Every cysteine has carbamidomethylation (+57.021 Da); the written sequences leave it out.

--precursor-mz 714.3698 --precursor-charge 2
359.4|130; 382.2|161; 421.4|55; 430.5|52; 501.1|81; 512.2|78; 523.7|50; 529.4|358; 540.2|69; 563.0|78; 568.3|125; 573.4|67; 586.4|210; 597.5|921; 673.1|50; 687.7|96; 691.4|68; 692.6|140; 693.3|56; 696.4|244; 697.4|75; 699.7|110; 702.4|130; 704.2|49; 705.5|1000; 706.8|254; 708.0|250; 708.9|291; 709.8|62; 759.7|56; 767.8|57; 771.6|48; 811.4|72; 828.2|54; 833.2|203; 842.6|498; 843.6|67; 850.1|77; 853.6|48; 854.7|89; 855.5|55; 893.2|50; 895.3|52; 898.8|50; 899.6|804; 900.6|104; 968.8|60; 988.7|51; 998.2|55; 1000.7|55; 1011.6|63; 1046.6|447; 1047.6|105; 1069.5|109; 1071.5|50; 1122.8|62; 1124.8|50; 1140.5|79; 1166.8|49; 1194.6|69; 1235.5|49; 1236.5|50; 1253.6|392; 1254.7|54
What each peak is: y3 at 359.4; y4 at 430.5; y8 at 842.6; y9 at 899.6; y10 at 1046.6; y11 2+ at 597.5; b3 at 382.2; b5 at 586.4; b10 at 1069.5; b11 at 1140.5; b12 at 1253.6; b5-H2O at 568.3; y5 or b4 at 529.4; p-H2O 2+ at 705.5; y8 M+1 at 843.6; y9 M+1 at 900.6; y10 M+1 at 1047.6; b12 M+1 at 1254.7
Candidates:
* SFFFGPSEVAAIR (0.99)
Mods: none; Molecular formula: C68H98N16O18; Monoisotopic mass: 1426.7245 Da; Error: +0.4 ppm; Backbone bonds with an ion: 8 of 12; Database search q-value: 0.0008; Measured neutral mass: 1426.725 Da

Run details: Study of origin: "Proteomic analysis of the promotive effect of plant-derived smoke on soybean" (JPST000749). Protein extraction and digestion followed by LC-MS/MS on an LTQ Orbitrap. The sample: organism: Glycine max (soybean). Peptides were generated by digestion with trypsin. Instrument: LTQ Orbitrap. MS2 resolution: low (0.5 m/z tolerance).